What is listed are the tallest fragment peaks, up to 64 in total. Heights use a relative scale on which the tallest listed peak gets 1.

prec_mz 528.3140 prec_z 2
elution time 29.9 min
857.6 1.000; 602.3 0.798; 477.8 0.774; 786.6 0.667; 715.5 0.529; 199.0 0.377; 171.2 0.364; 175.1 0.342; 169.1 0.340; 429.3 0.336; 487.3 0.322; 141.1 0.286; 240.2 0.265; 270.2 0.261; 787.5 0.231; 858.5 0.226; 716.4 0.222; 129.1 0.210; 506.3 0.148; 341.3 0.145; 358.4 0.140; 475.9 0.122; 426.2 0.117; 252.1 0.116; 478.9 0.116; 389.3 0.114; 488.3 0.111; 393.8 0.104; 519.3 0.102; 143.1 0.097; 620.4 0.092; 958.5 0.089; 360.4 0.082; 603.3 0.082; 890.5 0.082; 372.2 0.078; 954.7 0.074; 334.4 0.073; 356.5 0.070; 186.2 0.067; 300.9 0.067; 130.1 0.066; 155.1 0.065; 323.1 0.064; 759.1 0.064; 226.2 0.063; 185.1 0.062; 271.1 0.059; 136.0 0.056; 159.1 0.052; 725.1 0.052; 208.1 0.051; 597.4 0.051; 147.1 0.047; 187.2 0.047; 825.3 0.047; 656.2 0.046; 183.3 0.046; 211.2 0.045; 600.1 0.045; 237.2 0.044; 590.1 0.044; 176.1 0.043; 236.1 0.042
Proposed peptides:
  TPAALDAIKR 0.99
Modified residues: none; Elemental formula: C46H82N14O14; Theoretical neutral mass: 1054.6135 Da; Bonds covered: 7 of 9; Protein match: 2-dehydro-3-deoxy-phosphogluconate aldolase (eda, A0QP88); Location: 45-54; Order taken from the database: A7-K9
Labelled peaks: y8 (857.6), y5 (602.3), y9^2+ (477.8), y7 (786.6), y6 (715.5), b2 (199.0), a2 (171.2), y1 (175.1), y8^2+ (429.3), y4 (487.3), b3 (270.2), y7 iso1 (787.5), y8 iso1 (858.5), y6 iso1 (716.4), b4 (341.3), y6^2+ (358.4), b3-H2O (252.1), y4 iso1 (488.3), y7^2+ (393.8), precursor-H2O^2+ (519.3), y5 iso1 (603.3), y9 (954.7), b4-H2O (323.1)

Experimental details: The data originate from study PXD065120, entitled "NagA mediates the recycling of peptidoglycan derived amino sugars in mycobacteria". Sample origin: Mycolicibacterium smegmatis. Recorded for this sample: material: whole cells; medium: Middlebrook 7H9; time: mid-exponential phase (OD600 0.8); genotype: wild type. Enzyme used for proteolysis: trypsin. Acquisition was done on Orbitrap Fusion. Fragment tolerance: 0.5 m/z.